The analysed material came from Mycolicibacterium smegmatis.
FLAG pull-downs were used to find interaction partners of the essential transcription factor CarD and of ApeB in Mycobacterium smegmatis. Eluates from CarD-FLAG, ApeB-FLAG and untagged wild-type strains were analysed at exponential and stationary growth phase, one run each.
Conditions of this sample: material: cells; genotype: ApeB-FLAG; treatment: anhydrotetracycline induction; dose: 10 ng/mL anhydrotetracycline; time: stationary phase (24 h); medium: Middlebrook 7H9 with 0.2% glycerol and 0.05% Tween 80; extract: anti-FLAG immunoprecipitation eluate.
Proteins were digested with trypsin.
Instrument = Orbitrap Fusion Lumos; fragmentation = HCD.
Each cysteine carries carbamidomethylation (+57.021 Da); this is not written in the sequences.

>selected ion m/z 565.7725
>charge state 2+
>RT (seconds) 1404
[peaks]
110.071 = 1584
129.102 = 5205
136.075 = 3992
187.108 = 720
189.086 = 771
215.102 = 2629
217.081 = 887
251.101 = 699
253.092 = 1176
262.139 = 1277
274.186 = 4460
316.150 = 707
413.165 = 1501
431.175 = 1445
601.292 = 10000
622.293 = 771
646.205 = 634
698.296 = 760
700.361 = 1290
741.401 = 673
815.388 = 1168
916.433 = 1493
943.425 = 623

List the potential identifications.
VDTDVPDDVR
Match confidence: confident, 99%
Could also be: none found

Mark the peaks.
187.11 -> a2 | 189.09 -> int. DT-CO | 215.10 -> b2 | 217.08 -> int. DT | 274.19 -> y2 | 316.15 -> b3 | 413.17 -> b4-H2O | 431.18 -> b4 | 601.29 -> y5 | 700.36 -> y6 | 815.39 -> y7 | 916.43 -> y8

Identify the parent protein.
D-3-phosphoglycerate dehydrogenase (serA, I7FJ29), residues 501 to 510.

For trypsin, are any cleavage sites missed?
No.